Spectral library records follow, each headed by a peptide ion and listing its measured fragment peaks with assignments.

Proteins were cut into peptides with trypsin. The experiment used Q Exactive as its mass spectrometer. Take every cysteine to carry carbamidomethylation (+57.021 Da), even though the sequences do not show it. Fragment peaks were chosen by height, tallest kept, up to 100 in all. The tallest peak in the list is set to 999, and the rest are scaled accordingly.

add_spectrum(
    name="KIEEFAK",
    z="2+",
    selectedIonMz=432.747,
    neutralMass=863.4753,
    mzs=np.array([101.108, 102.056, 102.092, 104.054, 110.072, 112.087, 115.087, 116.071, 120.081, 129.103, 130.087, 136.076, 143.082, 143.118, 147.113, 152.144, 155.118, 157.097, 167.082, 171.113, 173.092, 173.128, 175.120, 185.092, 187.144, 197.165, 200.140, 201.087, 214.191, 215.085, 215.114, 215.140, 218.150, 224.176, 225.160, 232.141, 233.096, 241.082, 242.187, 243.080, 243.134, 244.163, 246.156, 249.123, 259.093, 261.090, 277.119, 283.142, 315.177, 326.148, 342.148, 344.154, 360.156, 361.184, 365.219, 371.232, 372.178, 388.151, 406.161, 424.230, 476.249, 477.200, 483.244, 486.230, 494.261, 497.219, 500.269, 503.259, 519.247, 602.329, 604.311, 605.294, 623.305, 630.319, 701.358, 736.390]),
    intensities=np.array([51, 94, 30, 68, 147, 29, 59, 30, 392, 999, 300, 94, 35, 46, 326, 17, 46, 20, 280, 49, 21, 21, 112, 255, 73, 197, 59, 21, 38, 20, 51, 68, 243, 18, 30, 261, 152, 36, 19, 17, 126, 15, 19, 24, 177, 42, 24, 15, 80, 34, 55, 21, 15, 64, 196, 13, 123, 83, 95, 13, 24, 20, 27, 16, 97, 14, 22, 410, 18, 173, 62, 85, 193, 18, 16, 228]),
    ion=["a(1)", "E immonium", "", "", "", "", "", "", "F immonium", "y(1)-H2O", "y(1)-NH3", "", "", "", "y(1)", "", "", "", "", "", "", "", "", "", "", "", "y(2)-H2O", "", "a(2)", "", "", "", "y(2)", "b(2)-H2O", "b(2)-NH3", "", "", "", "b(2)", "", "", "", "", "", "", "", "", "", "", "", "", "", "", "", "y(3)", "b(3)", "internal IEE", "internal EEF-H2O", "internal EEF", "prec-NH3²⁺", "y(4)-H2O", "internal EEFA", "b(4)-NH3", "", "y(4)", "", "b(4)", "", "internal IEEF", "", "", "y(5)-H2O", "y(5)", "b(5)-NH3", "b(6)-NH3", "y(6)"]
)
Assignment confidence: 0.99